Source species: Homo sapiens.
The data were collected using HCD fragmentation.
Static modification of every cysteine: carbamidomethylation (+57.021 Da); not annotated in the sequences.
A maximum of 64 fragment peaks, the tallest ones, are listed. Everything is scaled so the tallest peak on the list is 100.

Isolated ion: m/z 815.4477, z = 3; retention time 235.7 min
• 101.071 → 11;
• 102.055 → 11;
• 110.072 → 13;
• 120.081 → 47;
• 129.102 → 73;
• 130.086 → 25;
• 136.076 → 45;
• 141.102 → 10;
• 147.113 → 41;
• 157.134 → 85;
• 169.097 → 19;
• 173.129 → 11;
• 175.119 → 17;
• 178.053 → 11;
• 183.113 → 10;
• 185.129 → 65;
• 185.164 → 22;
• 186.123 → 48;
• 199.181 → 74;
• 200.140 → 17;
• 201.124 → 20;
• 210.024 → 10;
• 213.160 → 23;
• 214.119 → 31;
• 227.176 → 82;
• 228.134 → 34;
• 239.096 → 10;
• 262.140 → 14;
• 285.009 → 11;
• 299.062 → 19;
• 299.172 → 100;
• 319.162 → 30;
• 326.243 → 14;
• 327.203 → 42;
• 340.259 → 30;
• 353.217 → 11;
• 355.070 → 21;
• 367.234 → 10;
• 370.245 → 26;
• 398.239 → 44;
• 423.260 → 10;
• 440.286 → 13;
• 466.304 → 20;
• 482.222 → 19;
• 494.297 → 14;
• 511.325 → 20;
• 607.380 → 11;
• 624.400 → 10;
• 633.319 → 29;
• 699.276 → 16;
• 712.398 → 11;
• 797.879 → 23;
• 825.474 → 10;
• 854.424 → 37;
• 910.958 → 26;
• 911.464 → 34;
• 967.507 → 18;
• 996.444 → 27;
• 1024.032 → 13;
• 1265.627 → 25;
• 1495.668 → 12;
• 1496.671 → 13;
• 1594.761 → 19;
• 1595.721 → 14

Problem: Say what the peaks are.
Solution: 147.113 y1 +K, 262.140 y2 +D, 319.162 y3 +G, 482.222 y4 +Y, 699.276 y6 +GC, 996.444 y9 +PSL, 1265.627 y11 +LR, 633.319 y11++, 1495.668 y13 +DD, 1594.761 y14 +V, 797.879 y14++, 854.424 y15++ +I, 910.958 y16++ +I, 967.507 y17++ +L, 185.129 b2 +AL, 299.172 b3 +N, 398.239 b4 +V, 511.325 b5 +L, 624.400 b6 +L, 129.102 y1-H2O, 130.086 y1-NH3, 494.297 b5-NH3, 607.380 b6-NH3, 157.134 a2, 370.245 a4, 173.129 SL-CO internal, 183.113 SL-H2O internal, 185.164 VL-CO internal, 186.123 NV-CO internal, 199.181 LL-CO internal, 200.140 LN-CO internal, 201.124 SL internal, 213.160 VL internal, 214.119 NV internal, 227.176 LL internal, 228.134 LN internal, 326.243 VLL internal, 327.203 LNV internal, 340.259 LLI internal, 440.286 LNVL internal, 136.076 Imm-Y, 911.464 y16++ iso1, 1496.671 y13 iso1

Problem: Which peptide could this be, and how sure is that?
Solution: ALNVLLIIVDDLRPSLGCYGDK (prob. 0.99)

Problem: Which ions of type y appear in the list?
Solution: y1, y2, y3, y4, y6, y9, y11, y13, y14, y15, y16 and y17.